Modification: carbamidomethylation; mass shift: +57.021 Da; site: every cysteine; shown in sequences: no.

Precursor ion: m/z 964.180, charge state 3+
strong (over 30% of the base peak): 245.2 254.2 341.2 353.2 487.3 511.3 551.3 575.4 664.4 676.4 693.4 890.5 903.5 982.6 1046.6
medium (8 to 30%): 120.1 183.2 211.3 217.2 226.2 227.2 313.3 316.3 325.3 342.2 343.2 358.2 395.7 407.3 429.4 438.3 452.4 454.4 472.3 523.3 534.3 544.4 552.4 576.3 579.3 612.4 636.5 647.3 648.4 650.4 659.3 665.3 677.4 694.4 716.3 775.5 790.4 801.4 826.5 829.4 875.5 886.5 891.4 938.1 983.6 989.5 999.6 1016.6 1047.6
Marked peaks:
| m/z | ion |
|---|---|
| 407.3 | y3 |
| 575.4 | y5 |
| 676.4 | y6 |
| 775.5 | y7 |
| 890.5 | y8 |
| 989.5 | y9 |
| 1046.6 | y10 |
| 938.1 | y18(2+) |
| 254.2 | b2 |
| 353.2 | b3 |
| 579.3 | b5 |
| 693.4 | b6 |
| 790.4 | b7 |
| 903.5 | b8 |
| 1016.6 | b9 |
| 659.3 | y6-NH3 |
| 886.5 | b8-NH3 |
| 999.6 | b9-NH3 |
| 226.2 | a2 |
| 325.3 | a3 |
| 875.5 | a8 |
| 120.1 | imm(F) |
| 576.3 | y5 isotope |
| 677.4 | y6 isotope |
| 694.4 | b6 isotope |
| 891.4 | y8 isotope |
| 1047.6 | y10 isotope |
Proposed sequence: [Delta:H(2)C(2)]-LNVPENPIIPFIEGDGIGVDVTPAM[Oxidation]LK (high, 85%)
Share of listed intensity explained: 49% | Cleavages seen: 14 of 26 | Measured neutral mass: 2889.518 Da | Stretches of unproven order: L1-N2, P4-E5, P10-I17, P23-A24, M25-K27

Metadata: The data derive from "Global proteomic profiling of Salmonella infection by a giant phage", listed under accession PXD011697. Material from Salmonella phage SPN3US was analysed. Recorded for this sample: material: cells; medium: M9CA medium with glucose. The peptides result from digestion with trypsin. The instrument in this experiment was Orbitrap Fusion Lumos. Expect fragment mass errors of up to 0.5 m/z.